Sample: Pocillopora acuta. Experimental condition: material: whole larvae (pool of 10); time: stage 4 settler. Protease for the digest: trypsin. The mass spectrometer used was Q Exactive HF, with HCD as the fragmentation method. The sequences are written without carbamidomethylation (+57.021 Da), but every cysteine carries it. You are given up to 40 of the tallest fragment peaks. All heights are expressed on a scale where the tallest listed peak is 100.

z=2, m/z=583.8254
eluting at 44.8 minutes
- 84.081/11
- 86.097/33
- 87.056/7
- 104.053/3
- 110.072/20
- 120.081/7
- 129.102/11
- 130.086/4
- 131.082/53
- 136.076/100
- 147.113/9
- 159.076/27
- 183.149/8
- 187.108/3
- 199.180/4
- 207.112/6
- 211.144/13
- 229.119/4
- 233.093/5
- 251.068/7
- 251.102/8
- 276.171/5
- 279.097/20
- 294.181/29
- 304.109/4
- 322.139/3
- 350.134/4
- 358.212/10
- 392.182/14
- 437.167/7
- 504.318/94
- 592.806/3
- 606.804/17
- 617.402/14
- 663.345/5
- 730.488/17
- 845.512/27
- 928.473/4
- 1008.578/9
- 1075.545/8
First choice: SAYDLIPIFK
Reliability: very strong
Elemental formula: C57H87N11O15 | Calculated monoisotopic mass: 1165.6383 Da | Mass error: -1.8 ppm | Share of listed intensity explained: 85% | Bond coverage: 7 of 9 | Termini: one end was not made by the enzyme | Order not shown by the fragments: S1-A2, P7-I8
Labelled peaks: 147.11 y_1, 294.18 y_2, 504.32 y_4, 617.40 y_5, 730.49 y_6, 845.51 y_7, 1008.58 y_8, 159.08 b_2, 322.14 b_3, 437.17 b_4, 129.10 y_1-H2O, 130.09 y_1-NH3, 276.17 y_2-H2O, 131.08 a_2, 183.15 int IP-CO, 211.14 int IP, 229.12 int DL, 251.10 int YD-CO, 279.10 int YD, 350.13 int AYD, 358.21 int PIF, 392.18 int YDL, 84.08 immonium K-NH3, 86.10 immonium L/I, 120.08 immonium F, 136.08 immonium Y